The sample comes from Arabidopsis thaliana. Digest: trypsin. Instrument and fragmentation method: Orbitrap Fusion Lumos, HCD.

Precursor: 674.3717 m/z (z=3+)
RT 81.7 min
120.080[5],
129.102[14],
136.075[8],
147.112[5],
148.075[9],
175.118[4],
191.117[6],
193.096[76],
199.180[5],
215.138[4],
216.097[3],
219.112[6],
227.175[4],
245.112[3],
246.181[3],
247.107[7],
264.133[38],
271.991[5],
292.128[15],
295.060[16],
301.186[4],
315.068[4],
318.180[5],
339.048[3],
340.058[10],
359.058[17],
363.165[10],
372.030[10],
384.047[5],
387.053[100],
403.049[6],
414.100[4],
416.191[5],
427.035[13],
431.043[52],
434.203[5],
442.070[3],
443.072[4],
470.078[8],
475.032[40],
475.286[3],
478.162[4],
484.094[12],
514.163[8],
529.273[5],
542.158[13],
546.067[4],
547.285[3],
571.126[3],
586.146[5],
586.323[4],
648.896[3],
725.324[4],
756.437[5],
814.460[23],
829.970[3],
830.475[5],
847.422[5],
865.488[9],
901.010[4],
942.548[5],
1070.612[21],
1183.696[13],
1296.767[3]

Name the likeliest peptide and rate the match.
* [+57.0215]-YAAFNTLLGAKPIEGATVK (fairly confident, 85%)

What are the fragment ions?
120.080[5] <F immonium>,
129.102[14] <y1-H2O>,
136.075[8] <Y immonium>,
147.112[5] <y1>,
148.075[9] <?>,
175.118[4] <?>,
191.117[6] <?>,
193.096[76] <a1>,
199.180[5] <?>,
215.138[4] <?>,
216.097[3] <?>,
219.112[6] <?>,
227.175[4] <?>,
245.112[3] <?>,
246.181[3] <y2>,
247.107[7] <?>,
264.133[38] <a2>,
271.991[5] <?>,
292.128[15] <b2>,
295.060[16] <?>,
301.186[4] <?>,
315.068[4] <?>,
318.180[5] <?>,
339.048[3] <?>,
340.058[10] <?>,
359.058[17] <?>,
363.165[10] <b3>,
372.030[10] <?>,
384.047[5] <?>,
387.053[100] <?>,
403.049[6] <?>,
414.100[4] <?>,
416.191[5] <?>,
427.035[13] <?>,
431.043[52] <?>,
434.203[5] <int AFNT>,
442.070[3] <?>,
443.072[4] <?>,
470.078[8] <?>,
475.032[40] <?>,
475.286[3] <y5>,
478.162[4] <?>,
484.094[12] <?>,
514.163[8] <?>,
529.273[5] <?>,
542.158[13] <?>,
546.067[4] <?>,
547.285[3] <?>,
571.126[3] <?>,
586.146[5] <?>,
586.323[4] <y6-H2O>,
648.896[3] <y13^2+>,
725.324[4] <b6>,
756.437[5] <y15^2+>,
814.460[23] <y8>,
829.970[3] <y16^2+>,
830.475[5] <y16^2+ iso1>,
847.422[5] <?>,
865.488[9] <y17^2+>,
901.010[4] <y18^2+>,
942.548[5] <y9>,
1070.612[21] <y11>,
1183.696[13] <y12>,
1296.767[3] <y13>

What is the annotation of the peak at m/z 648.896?
You are looking at y13^2+ at m/z 648.896, which corresponds to the last 13 residues (LLGAKPIEGATVK), charge 2+.